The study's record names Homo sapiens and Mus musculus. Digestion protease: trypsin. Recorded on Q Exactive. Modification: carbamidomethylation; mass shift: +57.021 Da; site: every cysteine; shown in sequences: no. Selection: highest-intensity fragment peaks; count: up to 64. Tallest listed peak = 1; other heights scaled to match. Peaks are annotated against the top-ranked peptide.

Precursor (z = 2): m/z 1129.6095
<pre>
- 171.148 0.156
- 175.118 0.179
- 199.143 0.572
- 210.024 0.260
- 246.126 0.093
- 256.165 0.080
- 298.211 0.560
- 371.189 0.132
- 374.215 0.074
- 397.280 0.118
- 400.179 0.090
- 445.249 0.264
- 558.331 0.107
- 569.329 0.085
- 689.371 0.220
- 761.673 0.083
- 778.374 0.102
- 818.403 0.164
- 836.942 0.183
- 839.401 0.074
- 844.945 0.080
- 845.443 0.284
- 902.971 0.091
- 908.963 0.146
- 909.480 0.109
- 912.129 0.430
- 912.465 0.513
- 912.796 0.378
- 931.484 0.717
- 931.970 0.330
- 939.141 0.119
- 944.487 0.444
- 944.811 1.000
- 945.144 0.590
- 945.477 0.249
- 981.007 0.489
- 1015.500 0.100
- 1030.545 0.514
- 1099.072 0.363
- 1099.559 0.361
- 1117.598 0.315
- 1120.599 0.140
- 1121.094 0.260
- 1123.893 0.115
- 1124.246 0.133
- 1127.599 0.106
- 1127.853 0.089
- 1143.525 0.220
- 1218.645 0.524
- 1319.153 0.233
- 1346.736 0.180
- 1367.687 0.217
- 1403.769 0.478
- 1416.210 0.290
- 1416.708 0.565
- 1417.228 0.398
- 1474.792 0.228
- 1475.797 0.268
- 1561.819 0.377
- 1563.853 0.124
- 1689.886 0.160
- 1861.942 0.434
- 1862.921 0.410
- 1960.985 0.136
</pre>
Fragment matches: 175.118 y1 +R | 374.215 y3 +QA | 445.249 y4 +A | 558.331 y5 +I | 689.371 y6 +M | 818.403 y7 +E | 1117.598 y10 +SVL | 1218.645 y11 +T | 1346.736 y12 +K | 1403.769 y13 +G | 1474.792 y14 +A | 1561.819 y15 +S | 1689.886 y16 +Q | 845.443 y16++ | 902.971 y17++ +D | 1861.942 y18 +G | 931.484 y18++ | 1960.985 y19 +V | 981.007 y19++ | 1030.545 y20++ +V | 199.143 b2 +VV | 298.211 b3 +V | 397.280 b4 +V | 569.329 b6 +GD | 912.465 b10 | 836.942 y16-NH3++ | 171.148 a2 | 1120.599 prec-H2O++ | 1121.094 prec-NH3++ | 256.165 internal VVG | 371.189 internal VVGD | 400.179 internal VGDQ | 1475.797 y14 M+1
Top hit: VVVVGDQSAGKTSVLEMIAQAR (prob. 99%)
Modified residues: none
Chemical formula: C96H168N28O32S
Matched intensity: 53%
Bond coverage: 17 of 21
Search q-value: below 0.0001
Residues whose order the peaks leave open: S13-L15, Q20-A21